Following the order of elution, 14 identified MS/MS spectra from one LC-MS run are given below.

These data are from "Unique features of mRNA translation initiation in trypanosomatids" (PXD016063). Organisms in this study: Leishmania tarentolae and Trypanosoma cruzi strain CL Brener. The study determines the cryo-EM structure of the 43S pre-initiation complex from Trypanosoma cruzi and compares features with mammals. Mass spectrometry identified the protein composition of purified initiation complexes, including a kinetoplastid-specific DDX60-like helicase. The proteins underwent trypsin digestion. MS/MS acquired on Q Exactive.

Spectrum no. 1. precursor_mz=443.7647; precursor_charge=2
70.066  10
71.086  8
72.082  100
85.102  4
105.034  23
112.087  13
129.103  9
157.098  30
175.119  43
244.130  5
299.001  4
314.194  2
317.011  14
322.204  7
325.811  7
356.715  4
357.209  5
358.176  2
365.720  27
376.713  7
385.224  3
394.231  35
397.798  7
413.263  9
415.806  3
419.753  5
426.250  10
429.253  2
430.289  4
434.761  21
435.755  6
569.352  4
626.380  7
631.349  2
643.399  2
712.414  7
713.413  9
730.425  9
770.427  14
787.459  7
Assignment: VGSGGVVRR 0.99
Peak identities:
* 72.082 = immonium V
* 112.087 = immonium R-NH3
* 129.103 = a2
* 157.098 = b2
* 175.119 = y1
* 244.130 = b3
* 314.194 = y2-NH3
* 322.204 = y6(2+)
* 356.715 = b8(2+)
* 357.209 = y7-NH3(2+)
* 358.176 = b5
* 365.720 = y7(2+)
* 385.224 = y8-H2O(2+)
* 394.231 = y8(2+)
* 413.263 = y3-NH3
* 430.289 = y3
* 434.761 = precursor-H2O(2+)
* 569.352 = y5-NH3
* 626.380 = y6-NH3
* 643.399 = y6
* 712.414 = b8
* 713.413 = y7-NH3
* 730.425 = y7
* 770.427 = y8-NH3
* 787.459 = y8

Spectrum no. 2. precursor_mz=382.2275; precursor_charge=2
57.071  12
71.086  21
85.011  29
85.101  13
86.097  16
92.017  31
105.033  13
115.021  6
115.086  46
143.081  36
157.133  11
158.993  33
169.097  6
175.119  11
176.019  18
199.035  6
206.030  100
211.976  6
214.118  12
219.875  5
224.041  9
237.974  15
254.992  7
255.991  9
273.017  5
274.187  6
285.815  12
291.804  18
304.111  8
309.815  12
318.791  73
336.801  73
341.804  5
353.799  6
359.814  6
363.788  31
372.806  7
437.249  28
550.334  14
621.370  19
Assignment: AAALYVR 0.99
Peak identities:
* 86.097 = immonium L/I
* 115.086 = a2
* 143.081 = b2
* 175.119 = y1
* 214.118 = b3
* 274.187 = y2
* 437.249 = y3
* 550.334 = y4
* 621.370 = y5

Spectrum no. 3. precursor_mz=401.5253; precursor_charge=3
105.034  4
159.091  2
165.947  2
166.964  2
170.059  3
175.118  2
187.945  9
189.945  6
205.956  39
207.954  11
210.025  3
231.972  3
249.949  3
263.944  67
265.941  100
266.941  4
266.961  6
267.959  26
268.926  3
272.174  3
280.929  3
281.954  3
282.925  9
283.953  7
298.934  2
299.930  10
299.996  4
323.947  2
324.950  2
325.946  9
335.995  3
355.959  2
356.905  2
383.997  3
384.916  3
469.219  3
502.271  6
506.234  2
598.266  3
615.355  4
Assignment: GREYVEYMR 0.90
Peak identities:
* 175.118 = y1
* 469.219 = y3
* 506.234 = b4
* 598.266 = y4

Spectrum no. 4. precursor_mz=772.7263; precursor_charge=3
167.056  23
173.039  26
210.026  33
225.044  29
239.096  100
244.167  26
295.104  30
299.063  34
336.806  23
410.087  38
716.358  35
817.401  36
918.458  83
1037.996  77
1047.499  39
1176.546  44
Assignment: IKEEQEKAALEETTQTDQPK 0.90
Peak identities:
* 244.167 = y2
* 716.358 = y6
* 817.401 = y7
* 918.458 = y8
* 1037.996 = y18(2+)
* 1047.499 = y9
* 1176.546 = y10

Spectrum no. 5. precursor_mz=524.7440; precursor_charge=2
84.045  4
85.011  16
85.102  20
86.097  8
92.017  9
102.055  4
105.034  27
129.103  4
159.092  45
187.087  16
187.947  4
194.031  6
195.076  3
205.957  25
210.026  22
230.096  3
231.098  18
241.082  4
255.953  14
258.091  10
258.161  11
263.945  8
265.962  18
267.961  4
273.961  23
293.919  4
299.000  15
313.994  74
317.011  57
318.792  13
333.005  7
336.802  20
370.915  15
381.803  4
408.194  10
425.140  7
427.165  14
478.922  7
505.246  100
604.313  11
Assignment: EEWVPC(+57.02)TK 0.90
Peak identities:
* 84.045 = immonium E-H2O
* 102.055 = a1
* 129.103 = y1-H2O
* 159.092 = immonium W
* 231.098 = a2
* 241.082 = b2-H2O
* 408.194 = y3
* 427.165 = b3-H2O
* 505.246 = y4
* 604.313 = y5

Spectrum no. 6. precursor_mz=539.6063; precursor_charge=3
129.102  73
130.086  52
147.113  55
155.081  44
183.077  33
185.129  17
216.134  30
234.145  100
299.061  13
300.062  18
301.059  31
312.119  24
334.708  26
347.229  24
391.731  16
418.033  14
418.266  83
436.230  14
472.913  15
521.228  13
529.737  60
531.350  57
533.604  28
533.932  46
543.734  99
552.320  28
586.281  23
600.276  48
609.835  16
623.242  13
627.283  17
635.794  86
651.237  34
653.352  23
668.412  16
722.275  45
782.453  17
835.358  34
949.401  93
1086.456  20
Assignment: (-17.03)-QAESDHAINHLAISK 0.99
Peak identities:
* 129.102 = y1-H2O
* 130.086 = y1-NH3
* 147.113 = y1
* 155.081 = a2
* 183.077 = b2
* 185.129 = internal AI
* 216.134 = y2-H2O
* 234.145 = y2
* 312.119 = b3
* 334.708 = y6(2+)
* 347.229 = y3
* 391.731 = y7(2+)
* 418.266 = y4
* 436.230 = internal HAIN
* 531.350 = y5
* 533.604 = precursor-H2O(3+)
* 533.932 = precursor-NH3(3+)
* 543.734 = b10(2+)
* 552.320 = y10(2+)
* 600.276 = b11(2+)
* 609.835 = y11(2+)
* 623.242 = a6
* 627.283 = b12-NH3(2+)
* 635.794 = b12(2+)
* 651.237 = b6
* 653.352 = y12(2+)
* 668.412 = y6
* 722.275 = b7
* 782.453 = y7
* 835.358 = b8
* 949.401 = b9
* 1086.456 = b10

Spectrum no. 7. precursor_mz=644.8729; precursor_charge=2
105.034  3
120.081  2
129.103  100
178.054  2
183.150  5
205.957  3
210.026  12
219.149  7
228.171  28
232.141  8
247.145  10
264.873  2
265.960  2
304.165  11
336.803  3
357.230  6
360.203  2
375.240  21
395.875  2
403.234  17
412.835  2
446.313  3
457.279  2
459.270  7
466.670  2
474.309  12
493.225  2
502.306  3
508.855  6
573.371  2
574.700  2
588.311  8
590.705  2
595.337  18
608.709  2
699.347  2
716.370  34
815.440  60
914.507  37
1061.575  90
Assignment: VKFVVQEVQGR 0.99
Peak identities:
* 120.081 = immonium F
* 219.149 = internal FV-CO
* 228.171 = b2
* 232.141 = y2
* 247.145 = internal FV
* 357.230 = b3-H2O
* 360.203 = y3
* 375.240 = b3
* 446.313 = a4
* 457.279 = b4-NH3
* 459.270 = y4
* 474.309 = b4
* 573.371 = b5
* 588.311 = y5
* 595.337 = y10(2+)
* 699.347 = y6-NH3
* 716.370 = y6
* 815.440 = y7
* 914.507 = y8
* 1061.575 = y9

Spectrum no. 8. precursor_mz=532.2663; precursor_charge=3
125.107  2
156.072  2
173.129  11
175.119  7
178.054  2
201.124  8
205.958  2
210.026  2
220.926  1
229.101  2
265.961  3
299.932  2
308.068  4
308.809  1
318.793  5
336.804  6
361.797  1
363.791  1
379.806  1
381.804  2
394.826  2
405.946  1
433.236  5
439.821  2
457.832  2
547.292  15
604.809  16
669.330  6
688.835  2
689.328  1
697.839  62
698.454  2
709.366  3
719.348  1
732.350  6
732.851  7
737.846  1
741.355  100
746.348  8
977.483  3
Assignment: LSGEDVERGTFTQR 0.99
Peak identities:
* 173.129 = a2
* 175.119 = y1
* 201.124 = b2
* 433.236 = y7(2+)
* 547.292 = y9(2+)
* 604.809 = y10(2+)
* 669.330 = y11(2+)
* 688.835 = y12-H2O(2+)
* 689.328 = y12-NH3(2+)
* 697.839 = y12(2+)
* 709.366 = y6
* 732.350 = y13-H2O(2+)
* 732.851 = y13-H2O(2+) M+1
* 741.355 = y13(2+)
* 977.483 = y8-NH3

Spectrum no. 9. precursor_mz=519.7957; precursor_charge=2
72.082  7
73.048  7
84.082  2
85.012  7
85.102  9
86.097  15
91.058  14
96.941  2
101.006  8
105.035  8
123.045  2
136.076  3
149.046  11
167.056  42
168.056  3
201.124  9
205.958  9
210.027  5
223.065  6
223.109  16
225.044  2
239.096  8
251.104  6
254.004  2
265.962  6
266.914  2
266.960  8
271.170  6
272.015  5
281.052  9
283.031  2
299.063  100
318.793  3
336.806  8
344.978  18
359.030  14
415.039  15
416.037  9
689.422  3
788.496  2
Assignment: SYVSLITQK 0.90
Peak identities:
* 72.082 = immonium V
* 84.082 = immonium K-NH3
* 86.097 = immonium L/I
* 136.076 = immonium Y
* 223.109 = a2
* 251.104 = b2
* 689.422 = y6
* 788.496 = y7

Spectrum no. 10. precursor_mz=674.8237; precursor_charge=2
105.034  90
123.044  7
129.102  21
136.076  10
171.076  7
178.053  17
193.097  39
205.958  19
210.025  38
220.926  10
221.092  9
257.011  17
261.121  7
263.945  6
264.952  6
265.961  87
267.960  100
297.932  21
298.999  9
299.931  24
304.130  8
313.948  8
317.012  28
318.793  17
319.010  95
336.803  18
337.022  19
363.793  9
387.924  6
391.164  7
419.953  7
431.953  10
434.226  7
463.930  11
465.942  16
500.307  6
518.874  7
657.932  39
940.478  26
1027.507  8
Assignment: GYTSPYFVTDAK 0.90
Peak identities:
* 129.102 = y1-H2O
* 136.076 = immonium Y
* 193.097 = a2
* 221.092 = b2
* 304.130 = b3-H2O
* 391.164 = b4-H2O
* 434.226 = y4
* 940.478 = y8
* 1027.507 = y9

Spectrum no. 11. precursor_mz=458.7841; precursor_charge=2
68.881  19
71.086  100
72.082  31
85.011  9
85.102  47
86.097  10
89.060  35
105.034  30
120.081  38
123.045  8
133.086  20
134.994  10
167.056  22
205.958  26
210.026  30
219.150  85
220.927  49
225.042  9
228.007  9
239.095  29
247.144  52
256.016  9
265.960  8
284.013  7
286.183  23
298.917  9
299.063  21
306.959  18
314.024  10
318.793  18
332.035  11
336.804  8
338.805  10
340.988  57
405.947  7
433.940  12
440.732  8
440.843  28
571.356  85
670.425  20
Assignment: FVVPLSVR 0.90
Peak identities:
* 72.082 = immonium V
* 86.097 = immonium L/I
* 120.081 = immonium F
* 219.150 = a2
* 247.144 = b2
* 286.183 = y5(2+)
* 571.356 = y5
* 670.425 = y6

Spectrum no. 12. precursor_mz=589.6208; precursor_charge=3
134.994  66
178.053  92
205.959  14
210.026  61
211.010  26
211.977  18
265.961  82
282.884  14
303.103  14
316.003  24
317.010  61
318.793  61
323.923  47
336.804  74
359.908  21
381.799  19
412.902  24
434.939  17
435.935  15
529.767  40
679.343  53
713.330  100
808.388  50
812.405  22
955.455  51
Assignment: RQQNADVFEEDIFR 0.90
Peak identities:
* 679.343 = y5
* 713.330 = b6
* 808.388 = y6
* 812.405 = b7
* 955.455 = y7

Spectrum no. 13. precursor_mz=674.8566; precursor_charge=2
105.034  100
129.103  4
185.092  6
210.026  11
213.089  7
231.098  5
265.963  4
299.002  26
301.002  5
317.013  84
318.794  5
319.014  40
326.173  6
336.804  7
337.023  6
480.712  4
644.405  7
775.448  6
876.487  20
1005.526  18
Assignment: ETIETMAIEIAK 0.90
Peak identities:
* 129.103 = y1-H2O
* 213.089 = b2-H2O
* 231.098 = b2
* 326.173 = b3-H2O
* 644.405 = y6
* 775.448 = y7
* 876.487 = y8
* 1005.526 = y9

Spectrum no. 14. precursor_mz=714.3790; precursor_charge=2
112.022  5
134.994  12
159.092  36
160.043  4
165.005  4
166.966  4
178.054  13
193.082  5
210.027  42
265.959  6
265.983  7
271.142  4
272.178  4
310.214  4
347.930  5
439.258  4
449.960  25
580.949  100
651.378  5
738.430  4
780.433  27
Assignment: QAAAPLVEWLVGSS 0.90
Peak identities:
* 159.092 = immonium W
* 193.082 = y2
* 271.142 = b3
* 310.214 = internal PLV
* 439.258 = internal PLVE
* 651.378 = b7
* 780.433 = b8